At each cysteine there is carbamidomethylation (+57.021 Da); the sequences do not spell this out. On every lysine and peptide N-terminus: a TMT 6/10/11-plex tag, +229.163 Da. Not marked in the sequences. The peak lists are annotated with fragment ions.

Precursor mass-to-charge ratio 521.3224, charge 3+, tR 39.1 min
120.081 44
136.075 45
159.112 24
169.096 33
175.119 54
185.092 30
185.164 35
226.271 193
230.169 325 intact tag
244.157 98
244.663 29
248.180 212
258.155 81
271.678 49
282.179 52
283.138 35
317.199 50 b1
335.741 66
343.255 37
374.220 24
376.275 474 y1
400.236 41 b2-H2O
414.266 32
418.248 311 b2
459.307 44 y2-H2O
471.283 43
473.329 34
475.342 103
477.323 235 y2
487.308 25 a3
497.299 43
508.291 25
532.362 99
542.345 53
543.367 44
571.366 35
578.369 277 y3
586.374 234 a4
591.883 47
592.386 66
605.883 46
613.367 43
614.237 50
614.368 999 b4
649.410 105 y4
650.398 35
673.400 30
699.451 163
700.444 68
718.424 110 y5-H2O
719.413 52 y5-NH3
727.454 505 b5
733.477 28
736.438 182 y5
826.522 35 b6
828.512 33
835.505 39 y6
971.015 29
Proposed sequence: STPVIVSATTK, very strong
Calculated monoisotopic mass: 1560.9493 Da
Mass error: -2.5 ppm
Explained intensity: 64%
Bonds covered: 9 of 10
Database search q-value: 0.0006
Protein: A-kinase anchor protein 12 (AKAP12, Q02952)
Protein positions: 1483-1493
Taxon: Homo sapiens
Observed mass: 1560.945 Da
Order taken from the database: P3-V4

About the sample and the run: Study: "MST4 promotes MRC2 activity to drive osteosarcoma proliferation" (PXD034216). Sample: Homo sapiens. The sample: strain: SaOS-2; material: osteosarcoma cells; tmt mix: MST4 overexpression and empty vector control, three replicates each. Digestion protease: trypsin. Precursors were fragmented using HCD; instrument: Orbitrap Fusion.